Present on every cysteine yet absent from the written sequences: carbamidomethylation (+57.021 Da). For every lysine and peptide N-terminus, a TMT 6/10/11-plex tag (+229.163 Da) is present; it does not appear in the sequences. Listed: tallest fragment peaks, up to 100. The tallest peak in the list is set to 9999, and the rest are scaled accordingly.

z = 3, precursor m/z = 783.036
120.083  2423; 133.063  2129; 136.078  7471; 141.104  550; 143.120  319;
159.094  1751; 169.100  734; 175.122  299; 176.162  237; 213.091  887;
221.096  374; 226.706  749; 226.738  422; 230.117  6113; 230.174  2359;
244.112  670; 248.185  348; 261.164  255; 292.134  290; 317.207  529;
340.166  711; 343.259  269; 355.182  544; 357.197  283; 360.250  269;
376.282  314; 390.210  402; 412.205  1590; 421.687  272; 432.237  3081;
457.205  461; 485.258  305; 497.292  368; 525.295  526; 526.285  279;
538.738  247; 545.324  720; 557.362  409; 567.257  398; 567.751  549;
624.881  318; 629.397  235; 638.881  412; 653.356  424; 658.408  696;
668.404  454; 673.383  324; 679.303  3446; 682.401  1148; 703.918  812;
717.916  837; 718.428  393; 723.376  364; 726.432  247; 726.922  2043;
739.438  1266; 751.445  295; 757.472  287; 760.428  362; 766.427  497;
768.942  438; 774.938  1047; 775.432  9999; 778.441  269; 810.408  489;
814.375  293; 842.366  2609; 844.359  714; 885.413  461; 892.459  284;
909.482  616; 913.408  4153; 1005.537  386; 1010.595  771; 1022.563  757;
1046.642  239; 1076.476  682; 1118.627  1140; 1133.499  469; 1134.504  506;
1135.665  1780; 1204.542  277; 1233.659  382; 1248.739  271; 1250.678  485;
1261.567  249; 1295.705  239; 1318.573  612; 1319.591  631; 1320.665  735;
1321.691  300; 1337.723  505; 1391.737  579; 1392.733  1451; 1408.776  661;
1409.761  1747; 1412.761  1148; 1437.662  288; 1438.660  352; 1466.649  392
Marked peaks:
  133.063 y1 +N
  230.117 y2 +P
  390.210 b1 +C
  679.303 b4 +SSD
  842.366 b5 +Y
  913.408 b6 +A
  1076.476 b7 +Y
  1133.499 b8 +G
  1204.542 b9 +A
  1261.567 b10 +G
  1318.573 b11 +G
  213.091 y2-17
  340.166 y3-18
  814.375 a5
  885.413 a6
  292.134 internal AYG
  355.182 internal PAW
  357.197 internal WGI
  412.205 internal PAWG
  485.258 internal WGIQ
  525.295 internal PAWGI
  653.356 internal PAWGIQ
  120.083 imm F
  136.078 imm Y
  159.094 imm W
  230.174 tag ion
  1134.504 b8 13C
  1319.591 b11 13C
Matches: {"CSSDYAYGAGGFPAWGIQPN": "99%"}
Matched intensity: 45%
Cleavages seen: 11 of 19
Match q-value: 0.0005
Measured neutral mass: 2346.086 Da
Residues whose order the peaks leave open: S2-D4, F12-Q18

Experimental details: Sample species: Arabidopsis thaliana. Sample details: material: whole seedlings. The digestion used trypsin. The instrument in this experiment was Q Exactive; ions were fragmented by HCD.